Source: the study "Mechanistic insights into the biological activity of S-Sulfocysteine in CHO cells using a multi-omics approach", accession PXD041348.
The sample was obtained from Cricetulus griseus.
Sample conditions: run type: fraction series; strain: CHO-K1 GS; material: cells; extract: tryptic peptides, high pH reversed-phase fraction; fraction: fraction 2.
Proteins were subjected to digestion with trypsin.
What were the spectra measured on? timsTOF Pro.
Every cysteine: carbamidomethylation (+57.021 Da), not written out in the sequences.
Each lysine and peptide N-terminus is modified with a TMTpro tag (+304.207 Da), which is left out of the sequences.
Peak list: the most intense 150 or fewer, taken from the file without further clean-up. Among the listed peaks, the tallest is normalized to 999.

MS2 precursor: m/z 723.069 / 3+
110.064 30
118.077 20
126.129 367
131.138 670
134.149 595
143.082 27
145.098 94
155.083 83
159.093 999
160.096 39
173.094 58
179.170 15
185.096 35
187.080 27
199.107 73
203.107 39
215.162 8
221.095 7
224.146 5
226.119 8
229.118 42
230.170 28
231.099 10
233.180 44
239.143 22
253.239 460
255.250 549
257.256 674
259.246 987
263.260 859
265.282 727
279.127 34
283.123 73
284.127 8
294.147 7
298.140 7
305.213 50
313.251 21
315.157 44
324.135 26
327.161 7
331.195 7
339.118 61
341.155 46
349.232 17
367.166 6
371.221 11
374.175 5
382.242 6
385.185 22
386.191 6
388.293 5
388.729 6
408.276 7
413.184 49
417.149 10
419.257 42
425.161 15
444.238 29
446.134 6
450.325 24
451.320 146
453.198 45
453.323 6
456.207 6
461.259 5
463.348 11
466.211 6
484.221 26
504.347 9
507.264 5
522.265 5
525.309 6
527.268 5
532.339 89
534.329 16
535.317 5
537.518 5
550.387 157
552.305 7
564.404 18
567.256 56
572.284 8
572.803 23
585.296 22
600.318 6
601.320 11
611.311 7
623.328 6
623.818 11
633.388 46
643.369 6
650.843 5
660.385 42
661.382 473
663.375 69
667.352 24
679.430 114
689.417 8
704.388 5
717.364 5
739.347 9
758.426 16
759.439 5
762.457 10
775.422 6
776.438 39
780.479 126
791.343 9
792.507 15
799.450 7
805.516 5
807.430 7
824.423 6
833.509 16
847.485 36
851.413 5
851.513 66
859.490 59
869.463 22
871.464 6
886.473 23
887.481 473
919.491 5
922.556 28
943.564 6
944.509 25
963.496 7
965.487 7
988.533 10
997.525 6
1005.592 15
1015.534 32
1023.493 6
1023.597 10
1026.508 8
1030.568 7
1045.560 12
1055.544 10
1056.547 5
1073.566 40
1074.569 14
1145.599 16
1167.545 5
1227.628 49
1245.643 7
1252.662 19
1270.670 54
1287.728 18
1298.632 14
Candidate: NLEPEWATAATEVK
Conf.: 99%
Close rivals: -
PTMs: only the fixed ones | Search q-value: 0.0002 | Precursor neutral mass: 2166.185 Da | Order not shown by the fragments: none
Peaks accounted for:
mz,ion
126.129,reporter ion
131.138,reporter ion
134.149,reporter ion
159.093,imm. W
160.096,imm. W isotope
305.213,tag ion
413.184,int. PEW
419.257,b1
451.320,y1
484.221,int. PEWA
504.347,a2
532.339,b2
550.387,y2
633.388,a3
643.369,b3-H2O
661.382,b3
679.430,y3
758.426,b4
762.457,y4-H2O
780.479,y4
833.509,y5-H2O
851.513,y5
869.463,b5-H2O
887.481,b5
922.556,y6
1005.592,y7-H2O
1023.597,y7
1045.560,a6
1055.544,b6-H2O
1056.547,b6-H2O isotope
1073.566,b6
1074.569,b6 isotope
1227.628,b8-H2O
1245.643,b8